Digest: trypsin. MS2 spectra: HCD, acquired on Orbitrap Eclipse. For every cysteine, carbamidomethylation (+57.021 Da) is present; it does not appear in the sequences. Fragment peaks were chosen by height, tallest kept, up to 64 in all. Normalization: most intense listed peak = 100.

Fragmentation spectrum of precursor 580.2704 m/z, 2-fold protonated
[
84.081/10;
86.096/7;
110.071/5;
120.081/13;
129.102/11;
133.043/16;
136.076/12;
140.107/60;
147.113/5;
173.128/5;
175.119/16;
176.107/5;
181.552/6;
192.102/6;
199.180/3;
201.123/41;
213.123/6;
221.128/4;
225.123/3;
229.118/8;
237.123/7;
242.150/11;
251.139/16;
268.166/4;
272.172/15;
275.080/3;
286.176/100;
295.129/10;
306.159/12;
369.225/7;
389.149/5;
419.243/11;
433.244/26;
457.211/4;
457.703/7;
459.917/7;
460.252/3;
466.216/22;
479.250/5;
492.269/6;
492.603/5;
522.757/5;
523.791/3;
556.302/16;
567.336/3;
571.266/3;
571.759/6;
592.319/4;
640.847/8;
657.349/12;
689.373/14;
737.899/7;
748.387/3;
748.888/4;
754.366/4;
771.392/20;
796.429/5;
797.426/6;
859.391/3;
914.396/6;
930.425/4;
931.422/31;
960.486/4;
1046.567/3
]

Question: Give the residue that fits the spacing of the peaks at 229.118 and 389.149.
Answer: Observed difference: 160.031. Matching residue: cysteine (C) with carbamidomethylation. Residue mass: 160.031.

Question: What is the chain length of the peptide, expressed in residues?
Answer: 9 residues long.

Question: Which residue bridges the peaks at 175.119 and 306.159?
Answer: The gap is 131.040, which matches methionine (M), residue mass 131.040.

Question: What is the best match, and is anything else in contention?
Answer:
* DLCNTHLMR - almost certain

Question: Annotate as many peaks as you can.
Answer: imm. L/I 86.096; imm. H 110.071; imm. C(cam) 133.043; y1 175.119; a2 201.123; b2 229.118; y2 306.159; b3 389.149; y3 419.243; y7-H2O++ 457.211; y7-NH3++ 457.703; y7++ 466.216; y8++ 522.757; y4 556.302; precursor-H2O++ 571.266; precursor-NH3++ 571.759; y5 657.349; y6-NH3 754.366; y6 771.392; y7-NH3 914.396; y7 931.422